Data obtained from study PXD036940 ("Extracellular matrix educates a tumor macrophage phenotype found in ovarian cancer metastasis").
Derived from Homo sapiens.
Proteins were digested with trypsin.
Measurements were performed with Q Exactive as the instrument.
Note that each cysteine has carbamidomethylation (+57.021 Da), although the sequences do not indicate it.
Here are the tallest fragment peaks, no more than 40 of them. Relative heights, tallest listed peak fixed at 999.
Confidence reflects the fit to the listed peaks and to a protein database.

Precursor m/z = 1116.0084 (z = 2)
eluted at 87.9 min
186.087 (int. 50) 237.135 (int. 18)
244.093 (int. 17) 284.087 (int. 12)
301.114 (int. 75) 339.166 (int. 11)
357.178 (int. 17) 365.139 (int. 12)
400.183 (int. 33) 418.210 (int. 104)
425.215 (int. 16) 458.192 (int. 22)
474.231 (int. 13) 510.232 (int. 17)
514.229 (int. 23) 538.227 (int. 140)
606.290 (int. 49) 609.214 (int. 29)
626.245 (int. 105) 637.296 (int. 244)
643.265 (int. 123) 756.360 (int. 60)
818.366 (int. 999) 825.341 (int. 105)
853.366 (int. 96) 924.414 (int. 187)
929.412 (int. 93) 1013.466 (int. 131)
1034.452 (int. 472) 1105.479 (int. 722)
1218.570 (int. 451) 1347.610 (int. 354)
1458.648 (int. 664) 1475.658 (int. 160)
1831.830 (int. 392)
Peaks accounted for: b2 at 186.087, internal-HV at 237.135, internal-NE at 244.093, b3-17 at 284.087, b3 at 301.114, internal-NEL-18 at 339.166, internal-NEL at 357.178, b4 at 400.183, y3 at 418.210, internal-STHV at 425.215, internal-DVNE at 458.192, b5 at 514.229, internal-PDSTH at 538.227, y5 at 606.290, b6-17 at 626.245, internal-PDSTHV at 637.296, b6 at 643.265, b7 at 756.360, y7 at 818.366, y8-18 at 929.412, b9 at 1013.466, y9 at 1034.452, y10 at 1105.479, y11 at 1218.570, y12 at 1347.610, y13-17 at 1458.648, y13 at 1475.658, y16 at 1831.830
Leading candidate: NADVNELQEIASEPDSTHVY
Probability correct: 99%
Theoretical neutral mass: 2230.0026 Da | Cleavages seen: 13 of 19 | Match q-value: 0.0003 | Protein: Collagen alpha-1(XIV) chain (COL14A1, Q05707) | Organism: Homo sapiens | Measured neutral mass: 2230.002 Da